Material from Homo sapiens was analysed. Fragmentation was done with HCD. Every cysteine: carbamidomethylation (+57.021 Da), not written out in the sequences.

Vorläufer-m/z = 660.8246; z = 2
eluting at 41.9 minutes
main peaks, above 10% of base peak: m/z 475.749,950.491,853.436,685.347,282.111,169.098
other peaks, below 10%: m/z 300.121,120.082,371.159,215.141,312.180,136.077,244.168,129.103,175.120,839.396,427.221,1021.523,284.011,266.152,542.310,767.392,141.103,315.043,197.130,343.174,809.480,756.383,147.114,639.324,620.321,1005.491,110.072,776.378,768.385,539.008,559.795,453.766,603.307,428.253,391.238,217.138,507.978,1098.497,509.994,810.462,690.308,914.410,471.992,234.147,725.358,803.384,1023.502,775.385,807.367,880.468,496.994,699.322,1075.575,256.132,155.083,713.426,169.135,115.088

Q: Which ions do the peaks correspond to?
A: 475.749 -> y8 2+; 950.491 -> y8; 853.436 -> y7; 685.347 -> y5; 282.111 -> b3-H2O; 169.098 -> int(PA); 300.121 -> b3; 120.082 -> imm(F); 371.159 -> b4; 312.180 -> y2; 175.120 -> y1; 427.221 -> y7 2+; 1021.523 -> y9; 266.152 -> int(PAP); 141.103 -> int(PA-CO); 756.383 -> y6; 110.072 -> imm(H); 559.795 -> y10 2+; 603.307 -> y11 2+; 256.132 -> int(SPA)

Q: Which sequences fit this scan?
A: DSPAPPAPFEHR
Match confidence: 99%

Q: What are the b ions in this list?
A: b3 and b4.

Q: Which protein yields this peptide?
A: Myosin light chain kinase 3 (MYLK3, Q32MK0), residues 489 to 500.

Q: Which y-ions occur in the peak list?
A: y1, y2, y5, y6, y7, y8, y9, y10 and y11.

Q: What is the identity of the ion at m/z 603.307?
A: Peak at m/z 603.307, assigned y11 2+: the last 11 residues (SPAPPAPFEHR), charge 2+.